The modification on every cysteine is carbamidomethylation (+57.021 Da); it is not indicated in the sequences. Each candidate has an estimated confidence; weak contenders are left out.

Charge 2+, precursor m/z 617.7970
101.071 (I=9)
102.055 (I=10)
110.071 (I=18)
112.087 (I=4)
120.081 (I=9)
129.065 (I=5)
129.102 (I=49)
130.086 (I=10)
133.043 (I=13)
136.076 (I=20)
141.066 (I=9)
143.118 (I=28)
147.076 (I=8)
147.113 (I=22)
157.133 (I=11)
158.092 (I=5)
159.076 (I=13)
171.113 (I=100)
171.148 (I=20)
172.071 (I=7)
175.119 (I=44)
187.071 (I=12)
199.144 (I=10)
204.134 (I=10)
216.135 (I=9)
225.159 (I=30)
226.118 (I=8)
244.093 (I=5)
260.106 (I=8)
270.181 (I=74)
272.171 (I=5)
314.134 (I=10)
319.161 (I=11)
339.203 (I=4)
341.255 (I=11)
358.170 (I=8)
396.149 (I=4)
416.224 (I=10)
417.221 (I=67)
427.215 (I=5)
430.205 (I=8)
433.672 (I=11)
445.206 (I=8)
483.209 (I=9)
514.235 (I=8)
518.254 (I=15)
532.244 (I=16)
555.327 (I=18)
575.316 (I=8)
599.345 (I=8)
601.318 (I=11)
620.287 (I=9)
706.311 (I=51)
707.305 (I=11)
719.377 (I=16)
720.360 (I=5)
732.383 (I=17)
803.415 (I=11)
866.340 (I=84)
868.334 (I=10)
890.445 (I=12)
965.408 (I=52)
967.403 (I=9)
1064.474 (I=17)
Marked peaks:
| m/z | ion |
|---|---|
| 175.119 | y1+ |
| 417.221 | y3+ |
| 532.244 | y4+ |
| 706.311 | y6+ |
| 866.340 | y7+ |
| 433.672 | y7++ |
| 965.408 | y8+ |
| 483.209 | y8++ |
| 1064.474 | y9+ |
| 171.113 | b2+ |
| 270.181 | b3+ |
| 158.092 | y1-NH3+ |
| 514.235 | y4-H2O+ |
| 143.118 | a2+ |
| 171.148 | internal VV-CO |
| 199.144 | internal VV |
| 244.093 | internal N(+0.98)Q |
| 260.106 | internal VC |
| 101.071 | imm Q |
| 112.087 | imm R-NH3 |
| 133.043 | imm C(cam) |
Candidate: VAVVCSSN(+0.98)QNR
Match confidence: moderate, 70%
Competing matches: VAVVCSSNQN(+0.98)R, very low, 25%
The peaks do not settle the modification site.
Species: Homo sapiens
Observed mass: 1233.579 Da

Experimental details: The material is from Homo sapiens. The sample: strain: primary erythroid progenitor (CFU-E) cells; material: whole cell lysate; clinical group: healthy donor; treatment: unstimulated, growth factor deprived; method: label-free LC-MS/MS, Q Exactive. Digest: trypsin. Peptides were fragmented with HCD.